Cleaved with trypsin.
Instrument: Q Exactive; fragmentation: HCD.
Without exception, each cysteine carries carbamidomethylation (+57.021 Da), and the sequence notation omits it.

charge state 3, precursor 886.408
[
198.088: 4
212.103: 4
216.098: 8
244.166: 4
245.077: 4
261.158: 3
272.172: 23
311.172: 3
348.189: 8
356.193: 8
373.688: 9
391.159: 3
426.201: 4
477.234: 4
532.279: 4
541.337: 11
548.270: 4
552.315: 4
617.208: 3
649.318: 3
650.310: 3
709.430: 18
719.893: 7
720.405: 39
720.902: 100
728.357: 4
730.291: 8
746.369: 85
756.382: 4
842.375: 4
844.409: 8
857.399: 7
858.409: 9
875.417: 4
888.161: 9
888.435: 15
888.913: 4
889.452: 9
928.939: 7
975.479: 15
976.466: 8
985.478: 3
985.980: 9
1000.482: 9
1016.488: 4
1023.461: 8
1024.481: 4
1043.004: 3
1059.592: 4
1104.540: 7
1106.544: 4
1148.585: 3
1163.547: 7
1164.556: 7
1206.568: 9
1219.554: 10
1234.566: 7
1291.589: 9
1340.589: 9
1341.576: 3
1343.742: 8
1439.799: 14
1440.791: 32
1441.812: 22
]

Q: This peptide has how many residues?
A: The peptide has 24 residues.

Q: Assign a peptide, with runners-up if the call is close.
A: LKFYFN[+0.9840]GEYAGFDETQPTAESGGK (prob. 0.90)

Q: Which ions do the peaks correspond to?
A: 261.158 y3, 348.189 y4, 477.234 y5, 548.270 y6, 649.318 y7, 746.369 y8, 373.688 y8^2+, 975.479 y10, 1219.554 y12, 552.315 b4, 1000.482 b8, 1163.547 b9, 1234.566 b10, 1291.589 b11, 728.357 y8-H2O, 857.399 y9-NH3, 1164.556 b9 isotope

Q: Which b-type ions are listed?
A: b4, b8, b9, b10 and b11.